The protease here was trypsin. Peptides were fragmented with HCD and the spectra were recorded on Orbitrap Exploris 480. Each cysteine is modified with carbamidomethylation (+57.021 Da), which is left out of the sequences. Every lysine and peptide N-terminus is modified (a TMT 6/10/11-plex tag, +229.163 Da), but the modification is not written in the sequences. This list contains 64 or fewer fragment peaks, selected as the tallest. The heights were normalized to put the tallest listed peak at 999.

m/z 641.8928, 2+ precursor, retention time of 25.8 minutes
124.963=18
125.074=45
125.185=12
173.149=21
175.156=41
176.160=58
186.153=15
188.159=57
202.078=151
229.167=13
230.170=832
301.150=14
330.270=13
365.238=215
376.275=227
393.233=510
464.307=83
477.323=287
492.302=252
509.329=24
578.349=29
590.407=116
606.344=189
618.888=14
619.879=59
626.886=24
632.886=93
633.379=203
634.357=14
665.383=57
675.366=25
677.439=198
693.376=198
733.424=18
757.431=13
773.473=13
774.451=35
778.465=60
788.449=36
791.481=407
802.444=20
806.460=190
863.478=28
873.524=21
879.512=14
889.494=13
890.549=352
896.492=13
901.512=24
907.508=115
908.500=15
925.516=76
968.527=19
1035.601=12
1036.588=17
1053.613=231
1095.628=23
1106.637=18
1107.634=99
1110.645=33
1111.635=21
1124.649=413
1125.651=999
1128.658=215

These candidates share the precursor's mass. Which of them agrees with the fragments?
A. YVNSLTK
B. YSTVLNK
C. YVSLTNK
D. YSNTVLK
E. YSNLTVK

A, i.e. YVNSLTK.

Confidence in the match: very high, 99%
Peak assignments: 230.170 is tag ion, 393.233 is b(1), 791.481 is y(5), 890.549 is y(6), 477.323 is y(2), 492.302 is b(2), 376.275 is y(1), 365.238 is a(1), 633.379 is precursor-NH3^2, 693.376 is b(4), 677.439 is y(4), 806.460 is b(5), 606.344 is b(3), 590.407 is y(3), 907.508 is b(6), 632.886 is precursor-H2O^2, 464.307 is a(2), 778.465 is a(5), 665.383 is a(4), 788.449 is b(5)-H2O, 774.451 is y(5)-NH3, 578.349 is a(3), 675.366 is b(4)-H2O, 873.524 is y(6)-NH3, 879.512 is a(6), 301.150 is internal-VNS, 889.494 is b(6)-H2O, 773.473 is y(5)-H2O